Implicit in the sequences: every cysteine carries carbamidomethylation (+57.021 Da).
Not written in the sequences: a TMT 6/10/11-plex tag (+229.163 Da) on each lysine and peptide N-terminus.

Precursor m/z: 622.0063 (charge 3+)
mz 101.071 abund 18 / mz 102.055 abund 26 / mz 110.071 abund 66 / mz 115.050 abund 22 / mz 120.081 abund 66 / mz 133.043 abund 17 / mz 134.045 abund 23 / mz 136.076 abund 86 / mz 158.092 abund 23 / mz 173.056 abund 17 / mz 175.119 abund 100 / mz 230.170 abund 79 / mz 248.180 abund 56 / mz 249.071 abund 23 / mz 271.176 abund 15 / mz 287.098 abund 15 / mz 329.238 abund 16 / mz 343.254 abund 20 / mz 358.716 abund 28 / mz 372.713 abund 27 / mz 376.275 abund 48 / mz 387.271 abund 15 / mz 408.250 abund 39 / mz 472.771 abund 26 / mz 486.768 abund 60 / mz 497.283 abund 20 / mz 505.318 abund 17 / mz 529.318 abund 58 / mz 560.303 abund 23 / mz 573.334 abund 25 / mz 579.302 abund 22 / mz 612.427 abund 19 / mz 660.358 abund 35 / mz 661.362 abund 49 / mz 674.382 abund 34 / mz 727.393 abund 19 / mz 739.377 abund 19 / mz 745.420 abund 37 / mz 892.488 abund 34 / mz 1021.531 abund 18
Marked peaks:
Imm-Q	101.071
Imm-E	102.055
Imm-F	120.081
y1-NH3	158.092
y1	175.119
whole tag	230.170
y2-NH3	271.176
b4++	372.713
y3	387.271
b6++	486.768
b7++	560.303
y5	573.334
y6	674.382
b4-NH3	727.393
b11++	739.377
y7	745.420
y8	892.488
y9	1021.531
Ranked matches:
1. RETQVEFATGEVLR (99%)
PTMs: only the fixed ones
Molecular formula: C78[13C]4H135N22[15N]O26
Calculated monoisotopic mass: 1863.0053 Da
Error: -4.4 ppm
Source protein: Hemicentin-1 (Hmcn1, D3YXG0)
Protein positions: 4956-4969
Species: Mus musculus
Observed mass: 1862.997 Da
Residues whose order the peaks leave open: R1-Q4, G10-E11, V12-L13

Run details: Source species: Mus musculus. Enzyme: trypsin. Acquisition details: instrument Q Exactive, fragmentation HCD.